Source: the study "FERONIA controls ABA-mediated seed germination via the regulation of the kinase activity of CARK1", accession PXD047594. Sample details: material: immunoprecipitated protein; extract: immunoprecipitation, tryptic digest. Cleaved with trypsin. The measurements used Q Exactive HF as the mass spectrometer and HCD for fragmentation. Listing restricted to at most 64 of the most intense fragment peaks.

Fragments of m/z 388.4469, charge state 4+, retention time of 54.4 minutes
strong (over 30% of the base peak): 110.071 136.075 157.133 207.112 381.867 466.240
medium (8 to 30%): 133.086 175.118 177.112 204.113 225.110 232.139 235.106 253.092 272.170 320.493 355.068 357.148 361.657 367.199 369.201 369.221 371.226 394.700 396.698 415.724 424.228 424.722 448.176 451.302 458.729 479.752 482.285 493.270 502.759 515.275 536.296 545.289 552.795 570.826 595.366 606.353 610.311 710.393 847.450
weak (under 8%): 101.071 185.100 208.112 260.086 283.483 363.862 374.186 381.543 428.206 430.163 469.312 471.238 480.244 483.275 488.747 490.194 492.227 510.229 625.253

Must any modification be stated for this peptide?
The answer is no.

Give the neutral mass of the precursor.
First m/z − 1.00728, then × 4: 1549.758 Da.

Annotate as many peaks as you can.
110.071 (H immonium), 710.393 (y6+), 424.228 (y7++), 175.118 (y1+), 482.285 (y4+), 595.366 (y5+), 369.201 (y3+), 515.275 (y9-H2O++), 232.139 (y2+), 357.148 (int. ANNG), 847.450 (y7+), 552.795 (y10++), 185.100 (y3++)

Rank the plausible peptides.
FANNGSLHDILHGR
ID confidence: 0.90
Close rivals: none

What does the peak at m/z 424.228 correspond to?
The signal at m/z 424.228 is annotated y7++: the last 7 residues (HDILHGR), charge 2+.